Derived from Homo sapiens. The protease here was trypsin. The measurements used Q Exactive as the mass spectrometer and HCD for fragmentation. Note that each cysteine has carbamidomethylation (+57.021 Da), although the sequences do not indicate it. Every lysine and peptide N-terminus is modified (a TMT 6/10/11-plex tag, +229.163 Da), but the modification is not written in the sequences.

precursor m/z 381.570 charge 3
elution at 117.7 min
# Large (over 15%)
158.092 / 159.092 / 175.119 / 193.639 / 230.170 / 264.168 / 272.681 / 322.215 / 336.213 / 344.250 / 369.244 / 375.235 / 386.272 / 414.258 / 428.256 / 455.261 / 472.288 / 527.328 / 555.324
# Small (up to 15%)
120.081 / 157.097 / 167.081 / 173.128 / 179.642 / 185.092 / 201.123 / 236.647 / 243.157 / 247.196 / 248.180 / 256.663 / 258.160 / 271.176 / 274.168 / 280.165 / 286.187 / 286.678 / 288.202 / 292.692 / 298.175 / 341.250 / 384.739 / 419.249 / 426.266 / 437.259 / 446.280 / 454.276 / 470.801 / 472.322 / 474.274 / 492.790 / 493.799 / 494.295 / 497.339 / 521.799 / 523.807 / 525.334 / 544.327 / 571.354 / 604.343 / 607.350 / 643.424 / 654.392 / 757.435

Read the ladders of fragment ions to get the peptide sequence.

The precursor, m/z 381.570 with charge state 3+, has neutral mass 1141.688 Da.

y series, read from the C-terminus, beginning at water plus a proton (19.018):
y1 175.119: +156.101 = R
y2 288.202: +113.083 = L/I
y3 375.235: +87.033 = S
y4 472.288: +97.053 = P
y5 571.354: +99.066 = V
y6 757.435: +186.081 = W
From the final y ion to the whole peptide (MH+): 385.26 = R with the terminal +229.16

Calculated mass 1141.692 Da; matched peptide RWVPSLR. The ladders do not distinguish L from I.

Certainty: 99%
Fragment ions: 175.119 y1; 288.202 y2; 375.235 y3; 472.288 y4; 236.647 y4++; 571.354 y5; 757.435 y6; 386.272 b1; 193.639 b1++; 286.678 b2++; 336.213 b3++; 384.739 b4++; 428.256 b5++; 158.092 y1-NH3; 271.176 y2-NH3; 454.276 y4-H2O; 455.261 y4-NH3; 555.324 b2-NH3; 654.392 b3-NH3; 419.249 b5-H2O++; 643.424 a3; 157.097 int. PS-CO; 167.081 int. PS-H2O; 173.128 int. SL-CO; 185.092 int. PS; 201.123 int. SL; 280.165 int. PSL-H2O; 298.175 int. PSL; 159.092 imm W; 230.170 whole tag